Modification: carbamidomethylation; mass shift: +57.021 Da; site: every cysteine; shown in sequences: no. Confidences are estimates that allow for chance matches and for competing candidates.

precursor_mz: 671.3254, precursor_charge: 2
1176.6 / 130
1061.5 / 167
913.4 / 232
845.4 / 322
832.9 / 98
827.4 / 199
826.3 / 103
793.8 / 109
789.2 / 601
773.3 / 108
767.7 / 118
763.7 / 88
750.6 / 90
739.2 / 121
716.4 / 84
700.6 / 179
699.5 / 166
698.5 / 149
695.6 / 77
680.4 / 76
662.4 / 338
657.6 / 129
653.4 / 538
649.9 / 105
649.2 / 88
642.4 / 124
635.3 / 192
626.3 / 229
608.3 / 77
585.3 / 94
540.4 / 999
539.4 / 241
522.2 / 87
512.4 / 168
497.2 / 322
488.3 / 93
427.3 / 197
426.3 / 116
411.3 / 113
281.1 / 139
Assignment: TLTISSLQ(deam)SEDF (very strong)
Mods: deamidation on Q8
Formula: C58H92N12O24
Precursor mass error: +1.1 ppm
Explained intensity: 38%
Cleavages seen: 7 of 11
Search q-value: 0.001
Protein match: Immunoglobulin kappa variable 3-15 (IGKV3-15, P01624)
Protein positions: 92-103
Species: Homo sapiens
Observed mass: 1340.636 Da
Residues the ladder does not order: T1-I4, S9-E10
Peak assignments: y2 (281.1) | b4-H2O (411.3) | a5 (488.3) | y4 (497.2) | b6-H2O (585.3) | y5-H2O (608.3) | y5 (626.3) | prec-H2O 2+ (662.4) | b7-H2O (698.5) | b7 (716.4) | y6 (739.2) | y7 (826.3) | b8-H2O (827.4) | b8 (845.4) | y8 (913.4) | b10 (1061.5) | b11 (1176.6)

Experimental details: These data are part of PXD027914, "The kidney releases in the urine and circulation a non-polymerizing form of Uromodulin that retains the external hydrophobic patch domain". The sample analysed here came from Homo sapiens. Sample conditions: method: Orbitrap Fusion Lumos, chymotrypsin digest, CID. The enzyme used for digestion was chymotrypsin. Fragmentation: CID. Low-resolution MS/MS; allow 0.5 m/z on fragment masses.